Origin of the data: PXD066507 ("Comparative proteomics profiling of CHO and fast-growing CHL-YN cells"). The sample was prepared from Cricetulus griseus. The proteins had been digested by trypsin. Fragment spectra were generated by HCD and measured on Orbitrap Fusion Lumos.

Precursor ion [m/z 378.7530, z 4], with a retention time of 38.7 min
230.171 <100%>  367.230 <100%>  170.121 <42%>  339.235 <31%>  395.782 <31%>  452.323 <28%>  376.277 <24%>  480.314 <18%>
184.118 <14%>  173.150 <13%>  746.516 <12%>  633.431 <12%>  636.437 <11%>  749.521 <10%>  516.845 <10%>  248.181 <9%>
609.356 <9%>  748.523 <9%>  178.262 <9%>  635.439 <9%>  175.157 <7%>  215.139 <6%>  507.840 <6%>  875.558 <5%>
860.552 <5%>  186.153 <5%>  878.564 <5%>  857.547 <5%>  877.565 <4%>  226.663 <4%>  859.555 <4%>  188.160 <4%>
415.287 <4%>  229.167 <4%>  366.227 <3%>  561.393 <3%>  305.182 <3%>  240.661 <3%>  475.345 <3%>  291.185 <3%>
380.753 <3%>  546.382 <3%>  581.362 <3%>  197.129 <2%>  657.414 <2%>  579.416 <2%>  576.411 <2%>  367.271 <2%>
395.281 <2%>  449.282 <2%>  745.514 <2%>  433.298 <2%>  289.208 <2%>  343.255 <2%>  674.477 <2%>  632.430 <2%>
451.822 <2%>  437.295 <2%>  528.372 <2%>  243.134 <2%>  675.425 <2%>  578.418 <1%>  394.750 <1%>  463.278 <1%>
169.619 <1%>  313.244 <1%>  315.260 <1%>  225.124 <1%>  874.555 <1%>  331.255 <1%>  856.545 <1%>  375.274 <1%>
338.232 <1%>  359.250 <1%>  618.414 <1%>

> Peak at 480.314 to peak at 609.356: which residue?
The match is glutamate (E): gap 129.042, residue mass 129.043.

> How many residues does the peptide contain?
Residue count: 7.

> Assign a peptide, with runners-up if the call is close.
[TMT6plex]-HLELGK[TMT6plex]K[TMT6plex] - 0.99

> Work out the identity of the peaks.
230.17 [intact tag]; 367.23 [b1]; 339.24 [a1]; 395.78 [y3^2]; 452.32 [y4^2]; 376.28 [y1]; 480.31 [b2]; 184.12 [b1^2]; 516.85 [y5^2]; 609.36 [b3]; 215.14 [int. LE-CO]; 507.84 [y5-H2O^2]; 415.29 [int. GK[TMT6plex]]; 305.18 [b3^2]; 240.66 [b2^2]; 581.36 [a3]; 657.41 [int. ELGK[TMT6plex]]; 367.27 [y2^2]; 528.37 [int. LGK[TMT6plex]]; 243.13 [int. LE]; 225.12 [int. LE-H2O]; 359.25 [y1-NH3]

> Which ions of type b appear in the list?
b1, b2 and b3.

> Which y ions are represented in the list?
y1, y2, y3, y4 and y5.